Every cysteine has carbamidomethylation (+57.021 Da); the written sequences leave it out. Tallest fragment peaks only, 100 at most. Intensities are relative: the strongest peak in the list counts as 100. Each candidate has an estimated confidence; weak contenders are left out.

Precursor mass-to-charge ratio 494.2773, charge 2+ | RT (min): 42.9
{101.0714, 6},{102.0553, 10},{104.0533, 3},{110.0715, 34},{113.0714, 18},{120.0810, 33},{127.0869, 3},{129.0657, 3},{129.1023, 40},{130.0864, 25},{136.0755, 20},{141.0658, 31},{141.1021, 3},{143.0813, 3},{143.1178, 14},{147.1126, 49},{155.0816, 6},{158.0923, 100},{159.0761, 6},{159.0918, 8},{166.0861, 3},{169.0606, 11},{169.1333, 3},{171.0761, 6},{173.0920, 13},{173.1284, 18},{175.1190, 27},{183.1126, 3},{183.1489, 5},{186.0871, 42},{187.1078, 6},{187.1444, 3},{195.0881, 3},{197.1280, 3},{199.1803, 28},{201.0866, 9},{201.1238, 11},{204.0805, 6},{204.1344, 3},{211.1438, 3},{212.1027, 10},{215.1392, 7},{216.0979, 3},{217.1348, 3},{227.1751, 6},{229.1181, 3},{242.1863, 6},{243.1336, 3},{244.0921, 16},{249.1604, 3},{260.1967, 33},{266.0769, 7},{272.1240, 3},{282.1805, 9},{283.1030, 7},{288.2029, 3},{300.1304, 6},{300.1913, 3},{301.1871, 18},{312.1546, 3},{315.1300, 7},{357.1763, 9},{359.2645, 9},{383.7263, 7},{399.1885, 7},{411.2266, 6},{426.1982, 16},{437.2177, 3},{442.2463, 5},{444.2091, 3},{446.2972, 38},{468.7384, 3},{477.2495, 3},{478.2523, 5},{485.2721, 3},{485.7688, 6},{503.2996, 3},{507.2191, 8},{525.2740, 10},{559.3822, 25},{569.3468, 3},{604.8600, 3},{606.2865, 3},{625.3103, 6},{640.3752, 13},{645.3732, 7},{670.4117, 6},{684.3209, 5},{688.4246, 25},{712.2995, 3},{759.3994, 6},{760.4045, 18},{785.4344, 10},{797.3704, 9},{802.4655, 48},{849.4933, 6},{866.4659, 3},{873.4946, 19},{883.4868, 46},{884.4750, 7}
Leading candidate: NANELSVLK
Confidence: 0.99
Modifications: none | Chemical formula: C42H74N12O15 | Calculated mass: 986.5397 Da | Explained intensity: 45% | Species: Homo sapiens | Neutral mass: 986.540 Da | Order not fixed by the main ion series: N1-A2
Ion assignments:
102.0553	immonium E
129.1023	y1-H2O
130.0864	y1-NH3
147.1126	y1
158.0923	a2
169.0606	b2-NH3
186.0871	b2
215.1392	y4-NH3²⁺
242.1863	y2-H2O
260.1967	y2
282.1805	int(LSV-H2O)
283.1030	b3-NH3
300.1304	b3
300.1913	int(LSV)
315.1300	int(ANE)
357.1763	int(NEL)
359.2645	y3
444.2091	int(NELS)
446.2972	y4
485.2721	p-H2O²⁺
485.7688	p-NH3²⁺
559.3822	y5
670.4117	y6-H2O
688.4246	y6
785.4344	y7-NH3
802.4655	y7

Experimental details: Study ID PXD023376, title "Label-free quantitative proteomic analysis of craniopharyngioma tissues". organism=Homo sapiens. Experimental condition: material: tumor tissue; clinical group: papillary craniopharyngioma. The sample was digested using trypsin. The instrument was Q Exactive Plus, and the fragmentation method was HCD.